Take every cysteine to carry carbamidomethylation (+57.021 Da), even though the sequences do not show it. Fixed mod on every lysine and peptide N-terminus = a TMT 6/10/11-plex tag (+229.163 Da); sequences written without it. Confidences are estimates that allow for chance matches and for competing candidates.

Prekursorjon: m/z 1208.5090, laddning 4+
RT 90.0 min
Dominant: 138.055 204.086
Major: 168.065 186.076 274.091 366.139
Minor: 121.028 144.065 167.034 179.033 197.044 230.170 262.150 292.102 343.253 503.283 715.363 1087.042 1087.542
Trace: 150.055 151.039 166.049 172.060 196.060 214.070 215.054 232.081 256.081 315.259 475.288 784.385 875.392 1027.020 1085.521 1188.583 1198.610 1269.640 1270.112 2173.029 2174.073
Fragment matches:
262.150	y2 +SR
343.253	b1 +L
503.283	b2 +C
715.363	b4 +PD
875.392	b5 +C
1085.521	b7 +PL
1198.610	b8 +L
1269.640	b9 +A
315.259	a1
475.288	a2
138.055	oxonium HexNAc fragment
144.065	oxonium HexNAc fragment
168.065	oxonium HexNAc-2H2O
186.076	oxonium HexNAc-H2O
204.086	oxonium HexNAc
274.091	oxonium NeuAc-H2O
292.102	oxonium NeuAc
366.139	oxonium HexHexNAc
1087.042	Y1^2
1188.583	Y2^2
230.170	whole tag
1087.542	Y1^2 isotope
Rank 1: LCPDCPLLAPLN[Glycan:HexNAc5Hex6NeuAc3]DSR [strong]
Elemental formula: C190[13C]4H317N30[15N]O105S2; Calculated monoisotopic mass: 4829.9965 Da; Source protein: Alpha-2-HS-glycoprotein (AHSG, P12763); Organism: Bos taurus; Measured neutral mass: 4830.007 Da

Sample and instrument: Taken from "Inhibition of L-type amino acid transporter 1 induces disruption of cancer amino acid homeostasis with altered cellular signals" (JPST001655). The sample was prepared from Homo sapiens. Proteolysis: trypsin. Data acquired on Q Exactive.